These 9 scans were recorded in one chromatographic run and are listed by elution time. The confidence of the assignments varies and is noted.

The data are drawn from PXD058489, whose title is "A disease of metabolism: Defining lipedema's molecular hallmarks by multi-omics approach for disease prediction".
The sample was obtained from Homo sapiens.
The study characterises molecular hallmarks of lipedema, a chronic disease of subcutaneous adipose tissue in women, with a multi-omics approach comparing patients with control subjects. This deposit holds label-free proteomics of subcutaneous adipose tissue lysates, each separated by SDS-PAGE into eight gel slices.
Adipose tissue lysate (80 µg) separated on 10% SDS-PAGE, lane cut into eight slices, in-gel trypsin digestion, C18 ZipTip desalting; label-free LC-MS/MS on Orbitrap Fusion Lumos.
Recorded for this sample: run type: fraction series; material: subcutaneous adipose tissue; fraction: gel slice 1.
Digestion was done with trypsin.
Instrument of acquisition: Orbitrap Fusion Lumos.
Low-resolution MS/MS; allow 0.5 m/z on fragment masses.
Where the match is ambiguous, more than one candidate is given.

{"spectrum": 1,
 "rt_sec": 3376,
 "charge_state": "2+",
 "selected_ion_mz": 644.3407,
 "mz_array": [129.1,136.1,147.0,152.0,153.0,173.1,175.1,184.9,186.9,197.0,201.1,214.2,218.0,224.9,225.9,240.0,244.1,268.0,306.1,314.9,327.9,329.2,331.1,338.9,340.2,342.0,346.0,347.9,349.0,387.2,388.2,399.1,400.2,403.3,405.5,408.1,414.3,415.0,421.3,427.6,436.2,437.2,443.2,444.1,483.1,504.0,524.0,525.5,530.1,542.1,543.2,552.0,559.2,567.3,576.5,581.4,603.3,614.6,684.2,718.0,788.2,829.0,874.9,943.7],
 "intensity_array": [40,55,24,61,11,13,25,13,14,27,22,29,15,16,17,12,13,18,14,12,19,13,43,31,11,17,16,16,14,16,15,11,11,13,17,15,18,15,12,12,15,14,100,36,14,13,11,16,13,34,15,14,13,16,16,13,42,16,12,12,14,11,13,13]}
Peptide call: QLGSNM[+15.9949]VVPQAK
Confidence: 99%
Runners-up: nothing close
Calculated mass: 1286.6653 Da
Precursor mass error: +1.2 ppm
Taxon: Homo sapiens
Neutral mass: 1286.667 Da
Marked peaks: y4 443.2 | y1-18 129.1 | y4 13C 444.1 | y5 542.1 | y1 147.0 | y3 346.0 | b2-17 224.9 | y5 13C 543.2 | y2 218.0 | y7 788.2 | b5-17 483.1

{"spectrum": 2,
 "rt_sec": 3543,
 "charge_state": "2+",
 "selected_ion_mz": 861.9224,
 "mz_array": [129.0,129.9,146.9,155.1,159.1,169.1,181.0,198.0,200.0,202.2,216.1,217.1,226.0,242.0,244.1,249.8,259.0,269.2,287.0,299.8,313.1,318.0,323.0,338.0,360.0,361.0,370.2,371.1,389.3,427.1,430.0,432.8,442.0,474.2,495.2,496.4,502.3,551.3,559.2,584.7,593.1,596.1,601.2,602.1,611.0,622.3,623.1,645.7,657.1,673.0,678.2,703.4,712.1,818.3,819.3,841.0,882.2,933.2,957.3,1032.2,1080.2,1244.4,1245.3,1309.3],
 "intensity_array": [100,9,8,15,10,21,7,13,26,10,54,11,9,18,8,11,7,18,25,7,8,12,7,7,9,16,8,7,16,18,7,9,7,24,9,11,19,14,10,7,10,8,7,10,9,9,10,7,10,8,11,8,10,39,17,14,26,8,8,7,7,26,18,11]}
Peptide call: GAASKPVDDPSM[+15.9949]YQLK
Confidence: 90%
Runners-up: nothing close
Calculated mass: 1721.8294 Da
Precursor mass error: +0.5 ppm
Taxon: Homo sapiens
Neutral mass: 1721.830 Da
Marked peaks: b2 129.0 | y7 882.2 | b3 200.0 | b4 287.0 | b4-18 269.2 | y2-18 242.0 | y4 551.3 | b7-18 593.1 | b7 611.0 | b6-17 495.2 | y1 146.9 | y3-18 370.2 | a4 259.0 | y11-18^2 645.7

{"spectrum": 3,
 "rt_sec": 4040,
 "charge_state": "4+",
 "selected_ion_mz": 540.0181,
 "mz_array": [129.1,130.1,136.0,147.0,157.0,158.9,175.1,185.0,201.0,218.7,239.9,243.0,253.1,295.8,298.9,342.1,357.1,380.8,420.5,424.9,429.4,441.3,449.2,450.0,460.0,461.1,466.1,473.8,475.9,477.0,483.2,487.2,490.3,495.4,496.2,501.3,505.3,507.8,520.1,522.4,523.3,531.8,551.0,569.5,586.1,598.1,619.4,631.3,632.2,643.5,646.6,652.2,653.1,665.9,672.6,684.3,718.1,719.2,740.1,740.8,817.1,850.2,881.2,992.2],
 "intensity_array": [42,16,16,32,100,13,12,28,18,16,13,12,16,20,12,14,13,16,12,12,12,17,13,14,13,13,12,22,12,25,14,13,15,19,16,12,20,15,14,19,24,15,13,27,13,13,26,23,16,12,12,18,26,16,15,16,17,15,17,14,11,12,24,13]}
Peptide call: AIQDHLLEVEQSKDQM[+15.9949]EK
Confidence: 99%
Runners-up: nothing close
Calculated mass: 2156.0419 Da
Precursor mass error: +0.6 ppm
Taxon: Homo sapiens
Neutral mass: 2156.043 Da
Marked peaks: a2 157.0 | y1-18 129.1 | y1 147.0 | b2 185.0 | y10^2 619.4 | y7 881.2 | y8^2 505.3 | y7^2 441.3 | y4 551.0

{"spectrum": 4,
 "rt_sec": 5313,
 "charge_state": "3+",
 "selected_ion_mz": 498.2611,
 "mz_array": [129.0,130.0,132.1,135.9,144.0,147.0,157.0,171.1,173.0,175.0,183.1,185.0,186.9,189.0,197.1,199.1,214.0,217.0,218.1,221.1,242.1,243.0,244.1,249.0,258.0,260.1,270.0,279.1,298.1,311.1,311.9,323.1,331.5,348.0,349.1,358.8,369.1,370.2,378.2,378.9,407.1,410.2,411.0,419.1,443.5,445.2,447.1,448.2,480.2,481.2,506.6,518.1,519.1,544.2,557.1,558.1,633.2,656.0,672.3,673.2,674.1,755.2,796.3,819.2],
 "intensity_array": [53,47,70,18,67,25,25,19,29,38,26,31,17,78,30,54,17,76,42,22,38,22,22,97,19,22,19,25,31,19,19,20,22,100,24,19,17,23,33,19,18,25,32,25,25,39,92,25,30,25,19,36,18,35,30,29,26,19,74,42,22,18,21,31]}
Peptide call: DTVTTGVM[+15.9949]GAVNLAK
Confidence: 99%
Runners-up: nothing close
Calculated mass: 1491.7603 Da
Precursor mass error: +0.8 ppm
Taxon: Homo sapiens
Neutral mass: 1491.761 Da
Marked peaks: a2 189.0 | b2 217.0 | y7 672.3 | y1-18 129.0 | y7 13C 673.2 | y4 445.2 | b5 518.1 | y5 544.2 | b8^2 411.0 | y8 819.2 | b3-18 298.1 | b6-18 557.1 | y1 147.0 | y8^2 410.2

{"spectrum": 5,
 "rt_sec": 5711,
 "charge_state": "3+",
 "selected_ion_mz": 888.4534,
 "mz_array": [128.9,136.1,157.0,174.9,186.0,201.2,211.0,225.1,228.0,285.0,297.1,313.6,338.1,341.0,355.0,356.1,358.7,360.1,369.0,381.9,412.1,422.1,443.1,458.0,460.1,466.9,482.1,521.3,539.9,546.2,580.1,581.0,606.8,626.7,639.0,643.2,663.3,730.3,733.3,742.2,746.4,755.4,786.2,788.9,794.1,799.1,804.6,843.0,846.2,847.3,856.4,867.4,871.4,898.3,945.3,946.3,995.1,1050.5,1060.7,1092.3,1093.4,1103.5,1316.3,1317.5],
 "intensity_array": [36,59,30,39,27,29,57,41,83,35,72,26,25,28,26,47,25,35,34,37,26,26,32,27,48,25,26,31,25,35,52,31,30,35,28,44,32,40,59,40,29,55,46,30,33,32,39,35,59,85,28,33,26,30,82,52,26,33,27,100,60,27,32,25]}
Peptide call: VQSVDKQYNDGLSHFVISSVSPTR
Confidence: 90%
Runners-up: nothing close
Calculated mass: 2662.3351 Da
Precursor mass error: +1.2 ppm
Taxon: Homo sapiens
Neutral mass: 2662.338 Da
Marked peaks: y10 1092.3 | b2 228.0 | y9 945.3 | y10 13C 1093.4 | y8 846.2 | y7 733.3 | y9 13C 946.3 | y4 460.1 | b14^2 786.2 | y1 174.9 | y1-18 157.0 | b16^3 606.8 | y3-18 355.0

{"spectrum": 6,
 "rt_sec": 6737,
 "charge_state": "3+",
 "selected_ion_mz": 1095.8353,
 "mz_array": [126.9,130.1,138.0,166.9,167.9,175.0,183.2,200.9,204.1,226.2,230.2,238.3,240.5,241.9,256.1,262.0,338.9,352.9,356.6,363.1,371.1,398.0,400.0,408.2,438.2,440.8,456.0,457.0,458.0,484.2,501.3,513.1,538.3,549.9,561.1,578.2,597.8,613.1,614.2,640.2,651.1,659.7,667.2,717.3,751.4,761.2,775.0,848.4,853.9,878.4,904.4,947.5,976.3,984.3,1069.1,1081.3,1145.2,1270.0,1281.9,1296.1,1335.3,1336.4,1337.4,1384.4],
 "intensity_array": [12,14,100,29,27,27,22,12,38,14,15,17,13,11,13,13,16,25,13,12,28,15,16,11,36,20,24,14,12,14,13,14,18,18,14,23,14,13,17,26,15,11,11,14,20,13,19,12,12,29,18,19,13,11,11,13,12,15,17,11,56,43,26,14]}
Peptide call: EEEADGSQSSSSSSVPGESLPSASDQVLYLSR
Confidence: 60%
Runners-up: nothing close
Neutral mass: 3284.484 Da
Marked peaks: y12 1335.3 | y12 13C 1336.4 | y7 878.4 | y1 175.0 | y4 538.3 | y5 651.1 | y2 262.0 | y8-17 or b20^2 976.3 | b6-18 613.1

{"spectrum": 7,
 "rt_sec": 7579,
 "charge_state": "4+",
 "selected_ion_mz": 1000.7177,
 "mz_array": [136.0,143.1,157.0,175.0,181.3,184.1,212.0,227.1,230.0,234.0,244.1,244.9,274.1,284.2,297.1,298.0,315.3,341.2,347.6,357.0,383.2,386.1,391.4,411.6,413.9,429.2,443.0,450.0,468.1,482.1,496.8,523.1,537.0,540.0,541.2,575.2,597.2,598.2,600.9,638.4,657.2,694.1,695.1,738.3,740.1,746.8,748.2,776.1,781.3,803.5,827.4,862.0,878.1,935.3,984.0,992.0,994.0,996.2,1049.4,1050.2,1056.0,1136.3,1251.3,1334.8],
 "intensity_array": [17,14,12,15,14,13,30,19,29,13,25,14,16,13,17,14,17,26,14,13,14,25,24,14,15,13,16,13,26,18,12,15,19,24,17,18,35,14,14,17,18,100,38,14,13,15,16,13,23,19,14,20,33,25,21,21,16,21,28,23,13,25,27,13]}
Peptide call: NDINEAVALLTNERPGLDYGGYEPM[+15.9949]DSGGGPSPGPGGGPR
Confidence: 90%
Runners-up: nothing close
Calculated mass: 3998.8341 Da
Precursor mass error: +1.9 ppm
Taxon: Homo sapiens
Neutral mass: 3998.842 Da
Marked peaks: y8 694.1 | y8 13C 695.1 | y7 597.2 | y10 878.1 | b2-18 212.0 | b2 230.0 | y13 1049.4 | y15 1251.3 | y11^2 468.1 | y11 935.3 | y4 386.1 | y14 1136.3 | y6 540.0 | y9 781.3 | y13 13C 1050.2 | parent-18^4 996.2 | b6 657.2 | immonium Y 136.0 | y17^2 748.2 | y5 443.0 | y1 175.0 | y6-17 523.1 | y7 13C 598.2 | y8^2 347.6 | y12^2 496.8

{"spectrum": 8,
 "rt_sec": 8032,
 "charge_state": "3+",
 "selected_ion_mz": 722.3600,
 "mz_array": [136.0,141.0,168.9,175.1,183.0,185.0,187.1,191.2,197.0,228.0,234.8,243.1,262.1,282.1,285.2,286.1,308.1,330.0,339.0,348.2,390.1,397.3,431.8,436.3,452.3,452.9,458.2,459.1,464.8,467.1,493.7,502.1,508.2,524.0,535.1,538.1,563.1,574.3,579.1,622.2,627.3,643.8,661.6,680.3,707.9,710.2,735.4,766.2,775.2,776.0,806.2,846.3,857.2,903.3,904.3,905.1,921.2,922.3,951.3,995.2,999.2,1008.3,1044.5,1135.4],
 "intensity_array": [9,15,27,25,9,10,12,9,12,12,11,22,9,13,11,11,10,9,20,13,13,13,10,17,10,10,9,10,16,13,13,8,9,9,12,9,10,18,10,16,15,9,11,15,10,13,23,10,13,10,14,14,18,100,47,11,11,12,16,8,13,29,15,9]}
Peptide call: LEM[+15.9949]PSSLM[+15.9949]LEVPALADFNR
Confidence: 99%
Runners-up: nothing close
Calculated mass: 2164.0544 Da
Precursor mass error: +1.7 ppm
Taxon: Homo sapiens
Neutral mass: 2164.058 Da
Marked peaks: y8 903.3 | y8 13C 904.3 | y1 175.1 | y6 735.4 | b2 243.1 | b5 574.3 | y3 436.3 | y5 622.2 | b12^2 680.3 | y7 806.2 | b3 390.1 | b8 921.2 | y9^2 502.1

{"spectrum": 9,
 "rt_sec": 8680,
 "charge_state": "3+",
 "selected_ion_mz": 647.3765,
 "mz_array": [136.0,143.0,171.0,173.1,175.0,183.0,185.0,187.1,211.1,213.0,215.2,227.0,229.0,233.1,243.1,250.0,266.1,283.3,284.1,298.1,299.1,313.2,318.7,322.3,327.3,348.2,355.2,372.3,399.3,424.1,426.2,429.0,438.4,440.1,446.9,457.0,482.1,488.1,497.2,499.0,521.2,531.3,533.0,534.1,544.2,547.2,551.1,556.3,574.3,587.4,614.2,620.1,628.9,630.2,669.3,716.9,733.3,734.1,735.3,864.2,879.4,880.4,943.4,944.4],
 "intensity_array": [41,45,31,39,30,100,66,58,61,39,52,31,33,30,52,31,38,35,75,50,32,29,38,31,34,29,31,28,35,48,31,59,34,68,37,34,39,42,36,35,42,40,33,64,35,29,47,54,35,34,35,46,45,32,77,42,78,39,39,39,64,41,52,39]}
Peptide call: GLLALEGELTPILVQM[+15.9949]VK
Confidence: 90%
Runners-up: nothing close
Calculated mass: 1939.1064 Da
Precursor mass error: +0.7 ppm
Neutral mass: 1939.108 Da
Marked peaks: y6 733.3 | b3 284.1 | y8 943.4 | y5 620.1 | a2 143.0 | y4 521.2 | y6 13C 734.1 | y8 13C 944.4 | b2 171.0 | b4 355.2